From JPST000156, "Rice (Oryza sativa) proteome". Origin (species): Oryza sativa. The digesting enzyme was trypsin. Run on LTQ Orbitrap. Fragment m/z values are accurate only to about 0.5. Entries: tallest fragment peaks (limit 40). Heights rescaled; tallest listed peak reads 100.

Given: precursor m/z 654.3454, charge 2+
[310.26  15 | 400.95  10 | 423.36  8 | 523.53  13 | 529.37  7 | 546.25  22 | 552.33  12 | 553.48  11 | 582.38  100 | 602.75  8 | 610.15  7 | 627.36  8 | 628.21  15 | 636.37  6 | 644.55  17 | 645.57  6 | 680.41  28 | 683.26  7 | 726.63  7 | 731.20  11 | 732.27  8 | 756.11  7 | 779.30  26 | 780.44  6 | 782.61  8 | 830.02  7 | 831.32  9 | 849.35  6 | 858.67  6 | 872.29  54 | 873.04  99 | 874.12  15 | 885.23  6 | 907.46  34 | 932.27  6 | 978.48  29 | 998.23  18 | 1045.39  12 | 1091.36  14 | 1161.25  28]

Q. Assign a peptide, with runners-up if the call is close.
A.
1. SELAQVQELYK 0.99

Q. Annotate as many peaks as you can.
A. 310.26: y2; 400.95: b4; 423.36: y3; 529.37: b5; 546.25: y9^2; 552.33: y4; 610.15: b6-18; 628.21: b6; 680.41: y5; 756.11: b7; 779.30: y6; 780.44: y6 M+1; 885.23: b8; 907.46: y7; 978.48: y8; 998.23: b9; 1091.36: y9

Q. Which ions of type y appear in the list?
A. y2, y3, y4, y5, y6, y7, y8 and y9.

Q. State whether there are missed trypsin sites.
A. No.

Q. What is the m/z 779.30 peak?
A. The annotation at m/z 779.30 is y6, which stands for the last 6 residues (VQELYK), charge 1+.

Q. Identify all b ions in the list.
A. b4, b5, b6, b7, b8 and b9.